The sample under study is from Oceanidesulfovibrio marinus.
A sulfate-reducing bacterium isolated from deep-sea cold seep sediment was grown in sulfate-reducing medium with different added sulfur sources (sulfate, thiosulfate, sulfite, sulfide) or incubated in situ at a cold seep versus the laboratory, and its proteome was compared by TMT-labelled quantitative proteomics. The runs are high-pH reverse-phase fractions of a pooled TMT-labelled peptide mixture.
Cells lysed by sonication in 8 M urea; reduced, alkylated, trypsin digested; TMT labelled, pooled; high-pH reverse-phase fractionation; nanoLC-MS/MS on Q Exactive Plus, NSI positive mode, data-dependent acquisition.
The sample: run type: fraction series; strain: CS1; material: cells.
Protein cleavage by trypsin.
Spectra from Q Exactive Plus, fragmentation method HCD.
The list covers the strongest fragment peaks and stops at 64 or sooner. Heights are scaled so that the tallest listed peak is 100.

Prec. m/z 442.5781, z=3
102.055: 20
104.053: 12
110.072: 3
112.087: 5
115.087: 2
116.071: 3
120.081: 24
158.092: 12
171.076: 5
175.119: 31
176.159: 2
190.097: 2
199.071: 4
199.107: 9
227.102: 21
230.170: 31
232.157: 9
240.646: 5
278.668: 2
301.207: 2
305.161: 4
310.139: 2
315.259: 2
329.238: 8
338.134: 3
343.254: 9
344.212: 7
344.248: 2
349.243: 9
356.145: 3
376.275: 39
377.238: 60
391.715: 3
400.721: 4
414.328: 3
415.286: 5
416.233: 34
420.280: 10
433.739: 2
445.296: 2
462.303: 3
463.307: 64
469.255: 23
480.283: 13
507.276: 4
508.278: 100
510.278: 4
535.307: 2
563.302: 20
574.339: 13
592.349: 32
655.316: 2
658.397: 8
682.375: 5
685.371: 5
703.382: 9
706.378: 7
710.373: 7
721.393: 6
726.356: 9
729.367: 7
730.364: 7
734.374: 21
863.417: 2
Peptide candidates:
* [+229.1629]-FMPEESK[+229.1629] (prob. 0.99)
Elemental formula: C54[13C]8H98N10[15N]2O17S; Calculated monoisotopic mass: 1324.7103 Da; Mass error: +1.7 ppm; Intensity explained: 65%; Protein match: Pyruvate:ferredoxin oxidoreductase (nifJ, A0ABX6NC80); Precursor neutral mass: 1324.712 Da; Residues the ladder does not order: none
Explained peaks: 102.06 -> imm. E | 104.05 -> imm. M | 120.08 -> imm. F | 199.11 -> internal-PE-CO | 227.10 -> internal-PE | 230.17 -> intact tag | 232.16 -> y2++ | 338.13 -> internal-PEE-H2O | 349.24 -> a1 | 356.15 -> internal-PEE | 376.28 -> y1 | 377.24 -> b1 | 400.72 -> y5-H2O++ | 445.30 -> y2-H2O | 463.31 -> y2 | 480.28 -> a2 | 508.28 -> b2 | 574.34 -> y3-H2O | 592.35 -> y3 | 703.38 -> y4-H2O | 706.38 -> a4 | 721.39 -> y4 | 734.37 -> b4 | 863.42 -> b5